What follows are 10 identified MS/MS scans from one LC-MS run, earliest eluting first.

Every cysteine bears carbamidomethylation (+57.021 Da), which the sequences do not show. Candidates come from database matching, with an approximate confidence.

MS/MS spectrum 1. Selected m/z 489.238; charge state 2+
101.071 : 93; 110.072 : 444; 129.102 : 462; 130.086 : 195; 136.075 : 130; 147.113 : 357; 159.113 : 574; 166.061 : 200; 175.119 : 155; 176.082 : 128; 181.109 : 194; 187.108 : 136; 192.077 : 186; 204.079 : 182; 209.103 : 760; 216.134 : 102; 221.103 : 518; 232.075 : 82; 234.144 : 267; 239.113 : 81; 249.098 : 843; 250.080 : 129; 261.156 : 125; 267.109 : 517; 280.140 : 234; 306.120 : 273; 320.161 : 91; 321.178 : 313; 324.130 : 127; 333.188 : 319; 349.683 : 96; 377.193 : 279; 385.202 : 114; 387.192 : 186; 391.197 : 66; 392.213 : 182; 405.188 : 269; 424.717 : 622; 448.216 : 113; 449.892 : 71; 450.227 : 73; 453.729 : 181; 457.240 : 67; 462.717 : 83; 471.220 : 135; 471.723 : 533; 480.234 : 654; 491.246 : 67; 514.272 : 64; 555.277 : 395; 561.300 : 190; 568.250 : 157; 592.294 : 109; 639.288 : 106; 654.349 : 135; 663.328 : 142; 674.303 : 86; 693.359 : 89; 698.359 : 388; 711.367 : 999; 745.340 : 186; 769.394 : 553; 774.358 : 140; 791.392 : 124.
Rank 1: EHGVYASSK
Estimated probability: 99%
Elemental formula: C42H64N12O15 | Observed mass: 976.461 Da
What each peak is:
110.072	imm H
129.102	y1-H2O
130.086	y1-NH3
136.075	imm Y
147.113	y1
216.134	y2-H2O
234.144	y2
239.113	a2
249.098	b2-H2O
267.109	b2
306.120	b3-H2O
320.161	int. GVY
321.178	y3
324.130	b3
391.197	int. GVYA
392.213	y4
405.188	b4-H2O
424.717	y8²⁺
480.234	precursor-H2O²⁺
555.277	y5
568.250	b5-H2O
639.288	b6-H2O
654.349	y6
693.359	y7-H2O
711.367	y7

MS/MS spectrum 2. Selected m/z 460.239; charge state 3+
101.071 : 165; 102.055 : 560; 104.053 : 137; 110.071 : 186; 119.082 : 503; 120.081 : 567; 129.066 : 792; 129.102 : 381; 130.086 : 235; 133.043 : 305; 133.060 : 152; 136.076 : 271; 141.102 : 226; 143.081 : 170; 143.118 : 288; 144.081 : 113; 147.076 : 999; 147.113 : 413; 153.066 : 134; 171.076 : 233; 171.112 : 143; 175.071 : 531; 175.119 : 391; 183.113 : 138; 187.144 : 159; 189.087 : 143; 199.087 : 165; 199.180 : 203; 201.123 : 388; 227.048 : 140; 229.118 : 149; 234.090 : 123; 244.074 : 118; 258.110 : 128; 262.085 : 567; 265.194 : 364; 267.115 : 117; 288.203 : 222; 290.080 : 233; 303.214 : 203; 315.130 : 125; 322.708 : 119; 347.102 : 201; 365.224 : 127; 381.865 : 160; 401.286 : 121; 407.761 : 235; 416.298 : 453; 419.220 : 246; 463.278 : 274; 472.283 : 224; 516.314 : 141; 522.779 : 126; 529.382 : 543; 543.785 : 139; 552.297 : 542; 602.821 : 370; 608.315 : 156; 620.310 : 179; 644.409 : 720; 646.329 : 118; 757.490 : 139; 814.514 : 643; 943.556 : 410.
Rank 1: SSTCEGLDLLRK
Estimated probability: 99%
Elemental formula: C56H99N17O21S | Observed mass: 1377.695 Da
What each peak is:
102.055	imm E
129.102	y1-H2O
130.086	y1-NH3
133.043	imm C(cam)
143.118	int. GL-CO
147.076	a2
147.113	y1
171.076	int. ST-H2O
171.112	int. GL
175.071	b2
189.087	int. ST
201.123	int. LD-CO
229.118	int. LD
234.090	int. TC-CO
244.074	int. TC-H2O
258.110	b3-H2O
262.085	int. TC
265.194	y4²⁺
290.080	int. CE
303.214	y2
322.708	y5²⁺
347.102	int. CEG
407.761	y7²⁺
416.298	y3
463.278	y8-H2O²⁺
472.283	y8²⁺
529.382	y4
543.785	y9-NH3²⁺
552.297	y9²⁺
602.821	y10²⁺
644.409	y5
757.490	y6
814.514	y7
943.556	y8

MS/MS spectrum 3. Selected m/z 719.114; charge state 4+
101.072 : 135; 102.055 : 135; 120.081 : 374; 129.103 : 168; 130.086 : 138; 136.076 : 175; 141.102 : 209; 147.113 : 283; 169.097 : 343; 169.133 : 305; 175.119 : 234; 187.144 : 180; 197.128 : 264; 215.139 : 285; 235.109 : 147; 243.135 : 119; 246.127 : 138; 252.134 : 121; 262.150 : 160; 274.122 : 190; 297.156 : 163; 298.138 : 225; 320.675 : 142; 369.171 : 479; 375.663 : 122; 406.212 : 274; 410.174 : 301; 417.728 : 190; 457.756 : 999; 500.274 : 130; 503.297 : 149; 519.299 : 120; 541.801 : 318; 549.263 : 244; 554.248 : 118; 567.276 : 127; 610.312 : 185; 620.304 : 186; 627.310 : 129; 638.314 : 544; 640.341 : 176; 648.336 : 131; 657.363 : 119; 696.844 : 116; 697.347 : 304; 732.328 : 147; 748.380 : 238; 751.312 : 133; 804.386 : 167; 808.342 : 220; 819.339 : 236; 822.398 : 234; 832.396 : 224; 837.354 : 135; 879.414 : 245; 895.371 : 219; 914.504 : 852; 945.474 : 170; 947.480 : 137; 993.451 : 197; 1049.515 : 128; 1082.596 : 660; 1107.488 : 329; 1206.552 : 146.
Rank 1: PAEAPTAPSPAQTLENSEPAPVSQLQSR
Estimated probability: 90%
Elemental formula: C122H197N35O45 | Observed mass: 2872.427 Da
What each peak is:
101.072	imm Q
102.055	imm E
141.102	a2
169.097	b2
169.133	int. PV-CO
175.119	y1
187.144	int. TL-CO
197.128	int. PV
215.139	int. TL
243.135	int. LE
262.150	y2
297.156	int. PAQ
298.138	b3
457.756	y8²⁺
503.297	y4
541.801	y10²⁺
549.263	b6-H2O
567.276	b6
620.304	b7-H2O
638.314	b7
804.386	b9-H2O
822.398	b9
914.504	y8
1082.596	y10

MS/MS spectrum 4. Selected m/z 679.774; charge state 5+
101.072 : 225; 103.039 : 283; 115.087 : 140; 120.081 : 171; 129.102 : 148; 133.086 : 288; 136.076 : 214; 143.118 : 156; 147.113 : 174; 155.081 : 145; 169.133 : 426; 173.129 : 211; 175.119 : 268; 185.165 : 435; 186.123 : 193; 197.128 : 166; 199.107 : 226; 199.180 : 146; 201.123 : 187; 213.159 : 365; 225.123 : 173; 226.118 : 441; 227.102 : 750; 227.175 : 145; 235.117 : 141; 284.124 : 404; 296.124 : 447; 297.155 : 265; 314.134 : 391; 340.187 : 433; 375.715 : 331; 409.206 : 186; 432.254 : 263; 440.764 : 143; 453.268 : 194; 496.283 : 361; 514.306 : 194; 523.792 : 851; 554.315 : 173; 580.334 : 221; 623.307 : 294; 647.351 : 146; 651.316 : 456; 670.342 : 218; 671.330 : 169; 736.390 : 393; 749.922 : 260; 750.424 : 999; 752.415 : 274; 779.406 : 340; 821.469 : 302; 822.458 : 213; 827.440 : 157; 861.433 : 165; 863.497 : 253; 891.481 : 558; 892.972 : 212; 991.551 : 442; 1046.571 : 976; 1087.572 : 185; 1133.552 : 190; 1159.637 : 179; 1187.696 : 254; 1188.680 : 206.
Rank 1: VLGKPEPAAQPVPESLPGEPEILPQAPANAHLK
Estimated probability: 90%
Elemental formula: C154H248N40O46 | Observed mass: 3393.834 Da
What each peak is:
101.072	imm Q
129.102	y1-H2O
147.113	y1
185.165	a2
213.159	b2
284.124	int. PGE
296.124	int. PES-H2O
297.155	int. AQP
314.134	int. PES
340.187	int. PEI
375.715	y7²⁺
432.254	b9²⁺
453.268	int. PEIL
496.283	b10²⁺
523.792	y10²⁺
580.334	y11²⁺
623.307	int. PGEPEI
749.922	y14²⁺
750.424	y7
821.469	y8
863.497	b9
891.481	y17²⁺
991.551	b10
1046.571	y10

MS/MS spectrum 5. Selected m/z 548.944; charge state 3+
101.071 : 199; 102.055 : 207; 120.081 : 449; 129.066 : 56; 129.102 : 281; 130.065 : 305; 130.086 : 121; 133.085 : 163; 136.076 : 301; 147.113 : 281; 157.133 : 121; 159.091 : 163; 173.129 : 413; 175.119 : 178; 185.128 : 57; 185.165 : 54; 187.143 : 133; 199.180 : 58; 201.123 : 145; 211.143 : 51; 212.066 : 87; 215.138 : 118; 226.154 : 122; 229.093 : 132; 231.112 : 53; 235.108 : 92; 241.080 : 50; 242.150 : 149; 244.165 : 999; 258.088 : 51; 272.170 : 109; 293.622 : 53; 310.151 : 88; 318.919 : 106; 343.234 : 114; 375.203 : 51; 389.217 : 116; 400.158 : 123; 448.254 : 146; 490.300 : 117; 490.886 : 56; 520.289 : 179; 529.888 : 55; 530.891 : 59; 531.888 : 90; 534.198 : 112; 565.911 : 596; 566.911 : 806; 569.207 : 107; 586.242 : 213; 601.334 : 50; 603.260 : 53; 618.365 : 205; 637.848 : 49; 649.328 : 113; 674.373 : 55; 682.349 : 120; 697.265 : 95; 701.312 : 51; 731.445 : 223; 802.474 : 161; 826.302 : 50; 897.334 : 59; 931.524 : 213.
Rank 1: NNGNWQEALQFVPK
Estimated probability: 99%
Elemental formula: C74H109N21O22 | Observed mass: 1643.810 Da
What each peak is:
101.071	imm Q
102.055	imm E
120.081	imm F
129.102	y1-H2O
130.086	y1-NH3
147.113	y1
159.091	imm W
212.066	b2-NH3
226.154	y2-H2O
229.093	b2
244.165	y2
343.234	y3
375.203	int. QFV
389.217	int. LQF
400.158	b4
490.300	y4
569.207	b5-NH3
586.242	b5
601.334	y5-NH3
618.365	y5
697.265	b6-NH3
731.445	y6
802.474	y7
931.524	y8

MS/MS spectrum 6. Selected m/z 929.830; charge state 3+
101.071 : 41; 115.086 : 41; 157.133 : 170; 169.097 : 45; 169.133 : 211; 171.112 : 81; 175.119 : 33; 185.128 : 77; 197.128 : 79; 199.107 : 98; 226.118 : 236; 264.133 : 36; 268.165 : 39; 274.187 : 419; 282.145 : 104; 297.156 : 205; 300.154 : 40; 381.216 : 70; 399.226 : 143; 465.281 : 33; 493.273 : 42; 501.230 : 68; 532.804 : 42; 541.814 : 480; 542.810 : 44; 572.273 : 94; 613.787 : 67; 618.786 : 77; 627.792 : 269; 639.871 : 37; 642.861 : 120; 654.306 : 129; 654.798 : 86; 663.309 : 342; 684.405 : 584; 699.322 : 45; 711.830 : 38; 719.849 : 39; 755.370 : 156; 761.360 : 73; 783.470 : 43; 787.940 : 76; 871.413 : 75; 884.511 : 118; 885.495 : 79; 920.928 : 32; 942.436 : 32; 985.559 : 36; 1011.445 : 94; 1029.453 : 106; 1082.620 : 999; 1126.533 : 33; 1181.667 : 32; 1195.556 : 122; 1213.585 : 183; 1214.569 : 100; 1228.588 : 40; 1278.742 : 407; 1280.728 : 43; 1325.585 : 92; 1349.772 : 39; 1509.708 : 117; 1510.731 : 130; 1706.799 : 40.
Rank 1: AIPTVN(+0.98)HSGTFSPQAPVPTTVPVVDVR
Estimated probability: 99%
Elemental formula: C125H199N33O39 | Observed mass: 2786.468 Da
What each peak is:
101.071	imm Q
157.133	a2
169.097	int. AP
169.133	int. PV-CO
171.112	int. PT-CO
175.119	y1
185.128	b2
197.128	int. PV
199.107	int. PT
226.118	int. PQ
268.165	int. APV
274.187	y2
282.145	int. PTT-H2O
297.156	int. PQA
300.154	int. PTT
493.273	int. PQAPV
532.804	y10-H2O²⁺
541.814	y10²⁺
639.871	y12²⁺
684.405	y6
719.849	b14²⁺
755.370	b15²⁺
783.470	y7
787.940	y15²⁺
884.511	y8
985.559	y9
1082.620	y10
1126.533	b11
1181.667	y11
1195.556	b12-H2O
1213.585	b12
1278.742	y12
1349.772	y13
1509.708	b15

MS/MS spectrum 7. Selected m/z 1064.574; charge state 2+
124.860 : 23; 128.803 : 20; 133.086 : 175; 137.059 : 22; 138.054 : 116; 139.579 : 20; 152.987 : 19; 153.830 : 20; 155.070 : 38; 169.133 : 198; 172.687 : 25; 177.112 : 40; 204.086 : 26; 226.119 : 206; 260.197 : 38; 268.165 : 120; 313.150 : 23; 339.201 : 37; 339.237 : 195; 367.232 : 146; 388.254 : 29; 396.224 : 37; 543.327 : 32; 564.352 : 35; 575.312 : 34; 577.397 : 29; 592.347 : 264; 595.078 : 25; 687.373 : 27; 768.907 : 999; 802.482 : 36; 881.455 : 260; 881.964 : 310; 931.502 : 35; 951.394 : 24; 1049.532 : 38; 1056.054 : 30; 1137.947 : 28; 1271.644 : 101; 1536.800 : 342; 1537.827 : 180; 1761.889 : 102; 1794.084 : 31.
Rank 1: LGPVPQPPAPQDEPVFAQLK
Estimated probability: 90%
Elemental formula: C99H154N24O28 | Observed mass: 2127.133 Da
What each peak is:
226.119	int. PQ
260.197	y2
268.165	b3
339.237	a4
367.232	b4
388.254	y3
564.352	a6
575.312	b6-NH3
592.347	b6
768.907	y14²⁺
802.482	y7
881.455	y16²⁺
881.964	y16²⁺ iso1
1056.054	precursor-NH3²⁺
1271.644	y11
1536.800	y14
1761.889	y16

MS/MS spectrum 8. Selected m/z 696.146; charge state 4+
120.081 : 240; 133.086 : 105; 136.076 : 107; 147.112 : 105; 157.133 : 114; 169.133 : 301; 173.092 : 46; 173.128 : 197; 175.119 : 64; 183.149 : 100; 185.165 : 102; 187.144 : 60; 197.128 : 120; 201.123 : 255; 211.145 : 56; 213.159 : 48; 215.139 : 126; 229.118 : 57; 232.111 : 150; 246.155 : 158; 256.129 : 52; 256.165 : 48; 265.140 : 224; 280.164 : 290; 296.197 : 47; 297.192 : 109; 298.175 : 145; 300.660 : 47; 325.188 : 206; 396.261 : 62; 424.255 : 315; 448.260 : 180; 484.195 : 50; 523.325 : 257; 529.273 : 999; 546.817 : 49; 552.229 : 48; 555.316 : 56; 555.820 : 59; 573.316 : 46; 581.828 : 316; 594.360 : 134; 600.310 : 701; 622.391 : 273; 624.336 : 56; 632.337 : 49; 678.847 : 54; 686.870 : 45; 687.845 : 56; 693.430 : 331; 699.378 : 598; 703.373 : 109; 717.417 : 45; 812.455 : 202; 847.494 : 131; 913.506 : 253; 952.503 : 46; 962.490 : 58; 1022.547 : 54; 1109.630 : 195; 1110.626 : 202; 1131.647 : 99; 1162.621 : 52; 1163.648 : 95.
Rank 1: AGPVVVVAPGPPVTTATSAPVTLVAPGEAR
Estimated probability: 90%
Elemental formula: C125H209N33O38 | Observed mass: 2780.555 Da
What each peak is:
169.133	int. PV-CO
173.092	int. TA
173.128	int. VT-CO
175.119	y1
185.165	int. LV-CO
187.144	int. TL-CO
197.128	int. PV
201.123	int. VT
213.159	int. LV
215.139	int. TL
246.155	y2
256.129	int. SAP
265.140	y5²⁺
280.164	int. PVT-H2O
296.197	int. PVV
297.192	a4
298.175	int. PVT
300.660	y6²⁺
325.188	b4
396.261	a5
424.255	b5
523.325	b6
529.273	y5
555.316	y11²⁺
555.820	y11²⁺ iso1
581.828	y12-H2O²⁺
600.310	y6
622.391	b7
693.430	b8
699.378	y7
812.455	y8
913.506	y9
1109.630	y11
1110.626	y11 iso1
1163.648	y12-NH3

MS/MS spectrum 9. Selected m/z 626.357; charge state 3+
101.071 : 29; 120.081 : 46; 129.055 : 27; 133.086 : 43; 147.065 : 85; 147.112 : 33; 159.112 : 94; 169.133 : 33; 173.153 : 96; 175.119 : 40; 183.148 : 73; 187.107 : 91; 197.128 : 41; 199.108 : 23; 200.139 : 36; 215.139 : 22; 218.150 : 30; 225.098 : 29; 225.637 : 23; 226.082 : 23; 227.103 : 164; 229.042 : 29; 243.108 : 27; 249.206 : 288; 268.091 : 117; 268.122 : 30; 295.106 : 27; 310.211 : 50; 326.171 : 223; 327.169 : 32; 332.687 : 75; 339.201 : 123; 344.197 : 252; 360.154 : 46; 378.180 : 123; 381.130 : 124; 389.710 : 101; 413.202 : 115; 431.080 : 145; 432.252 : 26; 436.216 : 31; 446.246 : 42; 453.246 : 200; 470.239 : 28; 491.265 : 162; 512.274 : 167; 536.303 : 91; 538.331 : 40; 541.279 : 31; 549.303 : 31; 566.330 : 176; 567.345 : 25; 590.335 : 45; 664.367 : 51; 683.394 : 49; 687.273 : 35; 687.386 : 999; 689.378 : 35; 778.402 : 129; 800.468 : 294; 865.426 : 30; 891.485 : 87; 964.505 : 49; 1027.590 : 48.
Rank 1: VSPEVPLQNILPVICAK
Estimated probability: 99%
Elemental formula: C85H145N21O24S | Observed mass: 1876.049 Da
What each peak is:
101.071	imm Q
147.112	y1
159.112	a2
169.133	int. VP-CO
187.107	b2
197.128	int. VP
199.108	int. PE-CO
200.139	y2-H2O
218.150	y2
227.103	int. PE
243.108	int. QN
310.211	int. VPL
326.171	int. PEV
339.201	int. PLQ
344.197	y6²⁺
378.180	y3
413.202	b4
453.246	int. PLQN
470.239	int. PVIC
491.265	y4
512.274	b5
536.303	int. PEVPL
541.279	int. PVICA
566.330	int. PLQNI
590.335	y5
664.367	int. PEVPLQ
683.394	y12²⁺
687.386	y6
800.468	y7
964.505	b9
1027.590	y9

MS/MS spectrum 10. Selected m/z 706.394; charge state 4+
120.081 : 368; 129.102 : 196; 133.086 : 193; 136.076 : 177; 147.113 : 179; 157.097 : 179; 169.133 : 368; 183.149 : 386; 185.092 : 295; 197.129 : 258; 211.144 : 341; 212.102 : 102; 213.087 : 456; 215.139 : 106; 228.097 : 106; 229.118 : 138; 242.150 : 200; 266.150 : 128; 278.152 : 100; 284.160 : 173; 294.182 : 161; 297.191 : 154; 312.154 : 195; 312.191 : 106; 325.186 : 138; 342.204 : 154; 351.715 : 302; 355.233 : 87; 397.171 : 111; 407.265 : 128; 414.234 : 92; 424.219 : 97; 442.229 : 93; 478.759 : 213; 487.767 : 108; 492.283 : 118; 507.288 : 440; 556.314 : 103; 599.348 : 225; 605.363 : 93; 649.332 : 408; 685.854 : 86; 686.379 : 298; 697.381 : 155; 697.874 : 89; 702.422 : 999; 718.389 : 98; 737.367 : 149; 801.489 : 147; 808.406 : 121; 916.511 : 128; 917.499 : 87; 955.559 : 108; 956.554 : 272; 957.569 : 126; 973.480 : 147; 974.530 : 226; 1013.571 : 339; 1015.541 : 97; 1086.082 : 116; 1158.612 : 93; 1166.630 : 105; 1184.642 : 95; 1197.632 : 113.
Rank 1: ASSPVPLPPVTHLDLTPSPDVPLTIMK
Estimated probability: 90%
Elemental formula: C129H212N30O38S | Observed mass: 2821.547 Da
What each peak is:
129.102	y1-H2O
147.113	y1
228.097	b3-H2O
266.150	int. SPV-H2O
278.152	y2
284.160	int. SPV
294.182	y5-H2O²⁺
312.154	int. PDV
312.191	int. LTP
342.204	int. LDL
351.715	y6²⁺
397.171	int. PSPD
407.265	int. PVPL
414.234	a5
424.219	b5-H2O
442.229	b5
492.283	y4
507.288	y9²⁺
556.314	int. PLTIM
605.363	y5
697.381	b14-H2O²⁺
697.874	y13-NH3²⁺
702.422	y6
801.489	y7
916.511	y8
1013.571	y9
1086.082	y20²⁺
1197.632	y11

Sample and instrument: Sample: Homo sapiens. The sample: material: colorectal tissue, microdissected cells (FFPE); clinical group: adenoma. Peptides were produced with trypsin as the protease. Acquired with HCD fragmentation.